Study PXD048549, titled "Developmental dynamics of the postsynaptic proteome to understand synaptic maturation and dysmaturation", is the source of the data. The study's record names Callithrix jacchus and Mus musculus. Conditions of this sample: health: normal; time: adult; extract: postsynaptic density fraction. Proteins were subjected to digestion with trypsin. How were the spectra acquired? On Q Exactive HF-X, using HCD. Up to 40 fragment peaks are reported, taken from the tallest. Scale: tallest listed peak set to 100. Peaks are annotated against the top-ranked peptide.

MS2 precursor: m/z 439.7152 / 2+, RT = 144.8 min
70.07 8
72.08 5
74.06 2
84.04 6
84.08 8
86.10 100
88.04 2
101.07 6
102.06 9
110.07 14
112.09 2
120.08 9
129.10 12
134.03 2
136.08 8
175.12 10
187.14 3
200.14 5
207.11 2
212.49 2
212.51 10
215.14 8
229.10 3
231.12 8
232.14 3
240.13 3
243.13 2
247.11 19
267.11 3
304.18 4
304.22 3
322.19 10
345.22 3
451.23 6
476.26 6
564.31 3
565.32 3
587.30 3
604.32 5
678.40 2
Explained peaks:
* 175.12 = y1 +R
* 232.14 = y2 +G
* 345.22 = y3 +I
* 476.26 = y4 +M
* 604.32 = y5 +Q
* 587.30 = y5-NH3
* 134.03 = a1
* 247.11 = a2
* 84.04 = imm(Q-NH3)
* 86.10 = imm(L/I)
* 101.07 = imm(Q)
* 112.09 = imm(R-NH3)
Top hit: C(cm)LQMIGR, very high
Mods: carboxymethylation on C1
Formula: C35H63N11O11S2
Mass error: +1.0 ppm
Matched intensity: 51%
Bonds covered: 5 of 6
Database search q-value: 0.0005
Order taken from the database: C1-L2